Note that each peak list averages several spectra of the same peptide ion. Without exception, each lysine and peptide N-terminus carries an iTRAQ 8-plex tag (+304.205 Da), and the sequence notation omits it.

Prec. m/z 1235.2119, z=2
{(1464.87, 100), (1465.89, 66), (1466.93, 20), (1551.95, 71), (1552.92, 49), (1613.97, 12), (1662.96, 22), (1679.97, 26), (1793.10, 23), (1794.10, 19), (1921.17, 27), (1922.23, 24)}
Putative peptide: MLGALQSPAINLVTTLQAPAR - 90%
Chemical formula: C102[13C]7H189N30[15N]O31S
Calculated monoisotopic mass: 2468.4092 Da
Peak assignments: y14 (1464.87); y14 13C (1465.89); y15 (1551.95); y15 13C (1552.92); y16-NH3 (1662.96); y16 (1679.97); y17 (1793.10); y17 13C (1794.10); y19 (1921.17); y19 13C (1922.23)

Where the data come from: The origin of the sample is Arabidopsis thaliana. Fragmentation technique: CID. MS2 resolution: low (0.5 m/z tolerance).